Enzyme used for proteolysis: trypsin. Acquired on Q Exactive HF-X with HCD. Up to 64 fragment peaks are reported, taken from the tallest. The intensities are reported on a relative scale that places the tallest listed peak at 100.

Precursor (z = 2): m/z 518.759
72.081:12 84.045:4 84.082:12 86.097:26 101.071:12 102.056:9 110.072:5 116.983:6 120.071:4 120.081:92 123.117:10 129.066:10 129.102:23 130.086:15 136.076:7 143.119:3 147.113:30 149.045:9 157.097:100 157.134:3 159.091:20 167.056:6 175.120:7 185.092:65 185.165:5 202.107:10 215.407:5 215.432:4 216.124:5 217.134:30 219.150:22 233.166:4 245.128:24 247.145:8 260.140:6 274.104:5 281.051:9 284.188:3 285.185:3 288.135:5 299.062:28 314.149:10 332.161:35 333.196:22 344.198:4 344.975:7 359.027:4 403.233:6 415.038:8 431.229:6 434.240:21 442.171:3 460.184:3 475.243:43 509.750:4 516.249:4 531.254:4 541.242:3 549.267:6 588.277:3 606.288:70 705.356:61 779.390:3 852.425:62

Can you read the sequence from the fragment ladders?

The 2+ precursor at m/z 518.759 corresponds to a neutral mass of 1035.503 Da.

y series, reading in from the C-terminus, initial value water plus a proton (19.018):
y1 147.113: +128.095 = K
y2 333.196: +186.083 = W
y3 434.240: +101.044 = T
y4 549.267: +115.027 = D
y5 606.288: +57.021 = G
y6 705.356: +99.068 = V
y7 852.425: +147.069 = F
Going from the last y ion to the whole peptide (MH+): 184.09 = a gap consistent with P + S

b series, read from the N-terminus, beginning at a proton (1.007):
b2 185.092: +184.085 = a gap consistent with P + S
b3 332.161: +147.069 = F
b4 431.229: +99.068 = V

Reading, N- to C-terminus: [gap 184.085]FVGDTWK (unresolved stretches are given as masses).

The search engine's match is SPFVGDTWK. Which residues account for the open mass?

The gap of 184.085 is SP, calculated 184.085.
Peptide mass: 1035.503 Da (calculated).

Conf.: 0.99
Annotation: 147.113 -> y1 | 333.196 -> y2 | 434.240 -> y3 | 549.267 -> y4 | 606.288 -> y5 | 705.356 -> y6 | 852.425 -> y7 | 475.243 -> y8²⁺ | 185.092 -> b2 | 332.161 -> b3 | 431.229 -> b4 | 129.102 -> y1-H2O | 130.086 -> y1-NH3 | 531.254 -> y4-H2O | 588.277 -> y5-H2O | 314.149 -> b3-H2O | 157.097 -> a2 | 403.233 -> a4 | 509.750 -> p-H2O²⁺ | 217.134 -> internal PF-CO | 219.150 -> internal FV-CO | 245.128 -> internal PF | 247.145 -> internal FV | 260.140 -> internal TW-CO | 274.104 -> internal GDT | 288.135 -> internal TW | 344.198 -> internal PFV | 460.184 -> internal GDTW | 516.249 -> internal PFVGD | 72.081 -> V immonium | 84.082 -> K-NH3 immonium | 120.081 -> F immonium | 159.091 -> W immonium